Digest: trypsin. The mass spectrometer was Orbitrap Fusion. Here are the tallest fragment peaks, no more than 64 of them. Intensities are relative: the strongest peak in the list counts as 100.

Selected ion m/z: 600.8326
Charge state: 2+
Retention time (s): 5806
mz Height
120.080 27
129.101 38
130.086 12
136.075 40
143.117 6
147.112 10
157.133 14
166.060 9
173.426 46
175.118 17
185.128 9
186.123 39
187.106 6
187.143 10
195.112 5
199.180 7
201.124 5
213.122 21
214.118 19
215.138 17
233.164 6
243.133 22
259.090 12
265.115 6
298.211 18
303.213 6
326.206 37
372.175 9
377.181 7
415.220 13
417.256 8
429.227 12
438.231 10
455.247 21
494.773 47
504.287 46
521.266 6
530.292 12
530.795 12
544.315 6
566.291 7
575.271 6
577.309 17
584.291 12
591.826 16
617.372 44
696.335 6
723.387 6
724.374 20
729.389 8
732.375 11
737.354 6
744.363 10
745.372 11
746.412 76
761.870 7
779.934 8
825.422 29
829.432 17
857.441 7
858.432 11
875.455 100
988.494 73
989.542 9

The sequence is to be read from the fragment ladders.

Neutral mass 1199.651 Da (precursor m/z 600.8326, 2+).

Series: y; read from: C-terminus; start: water plus a proton (19.018):
y1 175.118: +156.100 = R
y2 303.213: +128.095 = K
y3 417.256: +114.043 = N
y4 504.287: +87.031 = S
y5 617.372: +113.085 = L/I
y6 746.412: +129.040 = E
y7 875.455: +129.043 = E
MH+ - last y ion: 325.20 = residues not identified by this step

b ladder, starting at 1.007 for a proton, read from the N-terminus:
b(n) 213.122: +212.115 = residues not identified by this step
b(n) 326.206: +113.084 = L/I
b(n) 455.247: +129.041 = E
b(n) 584.291: +129.044 = E

These steps get as far as <212.115>LEELSNKR, leaving the gaps open. I and L are not distinguished.

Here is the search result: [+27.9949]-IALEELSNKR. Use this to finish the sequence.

- [+27.9949]-IA: calculated 212.116, observed 212.115
Calculated mass 1199.651 Da; observed 1199.651 Da.

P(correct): 90%
Explained peaks: 175.118 is y1; 303.213 is y2; 417.256 is y3; 504.287 is y4; 617.372 is y5; 746.412 is y6; 875.455 is y7; 438.231 is y7++; 494.773 is y8++; 530.292 is y9++; 213.122 is b2; 326.206 is b3; 455.247 is b4; 584.291 is b5; 729.389 is y6-NH3; 857.441 is y7-H2O; 858.432 is y7-NH3; 429.227 is y7-H2O++; 195.112 is b2-H2O; 185.128 is a2; 298.211 is a3; 591.826 is precursor-H2O++; 201.124 is int. LS; 215.138 is int. LE-CO; 243.133 is int. LE; 259.090 is int. EE; 372.175 is int. LEE; 530.795 is y9++ isotope